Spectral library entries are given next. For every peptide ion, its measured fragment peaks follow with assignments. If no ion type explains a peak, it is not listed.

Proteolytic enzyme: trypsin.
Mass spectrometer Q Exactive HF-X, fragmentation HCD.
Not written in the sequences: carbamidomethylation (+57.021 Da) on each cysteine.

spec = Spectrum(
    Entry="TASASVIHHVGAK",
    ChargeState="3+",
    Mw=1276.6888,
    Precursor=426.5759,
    mz=[110.073, 129.104, 130.088, 145.099, 147.115, 173.094, 324.688, 374.246, 430.764, 474.279, 509.803, 511.305, 553.316, 648.368, 761.446, 947.539],
    intensity=[48, 93, 25, 100, 43, 45, 10, 11, 9, 15, 8, 19, 28, 31, 15, 12],
    assignment=["imm. H", "y1-H2O", "y1-NH3", "a2", "y1", "b2", "y6^2", "y4", "y8^2", "y9^2", "y10^2", "y5", "y11^2", "y6", "y7", "y9"]
)
Conf.: high

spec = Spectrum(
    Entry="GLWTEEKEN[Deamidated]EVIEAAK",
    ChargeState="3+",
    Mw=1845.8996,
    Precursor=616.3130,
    mz=[102.057, 129.104, 130.088, 143.120, 147.115, 159.094, 171.115, 185.168, 201.126, 213.163, 215.142, 218.153, 231.100, 240.138, 243.138, 258.149, 259.097, 288.138, 289.191, 357.194, 418.231, 531.321, 566.309, 621.823, 630.397, 630.829, 686.345, 695.349, 736.866, 745.875, 759.436, 829.907, 838.915, 874.464, 1003.508, 1131.609],
    intensity=[7, 28, 8, 74, 16, 100, 18, 15, 8, 11, 24, 10, 8, 9, 24, 4, 5, 6, 14, 5, 15, 16, 7, 6, 14, 9, 15, 15, 5, 52, 18, 7, 28, 17, 15, 5],
    assignment=["imm. E", "y1-H2O", "y1-NH3", "a2", "y1", "imm. W", "b2", "internal VI-CO", "y2-NH3", "internal VI", "internal IE-CO", "y2", "internal TE", "internal EK-H2O", "internal IE", "internal EK", "internal EE", "internal WT", "y3", "b3", "y4", "y5", "y10^2", "y11-H2O^2", "y6", "y11^2", "y12-H2O^2", "y12^2", "y13-H2O^2", "y13^2", "y7", "y14-H2O^2", "y14^2", "y8", "y9", "y10"]
)
Conf.: high

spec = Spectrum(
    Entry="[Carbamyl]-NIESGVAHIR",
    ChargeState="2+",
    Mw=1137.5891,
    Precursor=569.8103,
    mz=[110.073, 158.058, 175.121, 228.137, 243.148, 271.144, 288.207, 400.186, 425.269, 425.735, 496.306, 652.398, 739.431, 850.464, 868.475, 981.567],
    intensity=[12, 90, 23, 23, 12, 37, 8, 12, 14, 8, 32, 35, 100, 10, 75, 11],
    assignment=["imm. H", "b1", "y1", "internal GVA", "a2", "b2", "y2", "b3", "y3", "y8-H2O^2", "y4", "y6", "y7", "y8-H2O", "y8", "y9"]
)
Conf.: fairly high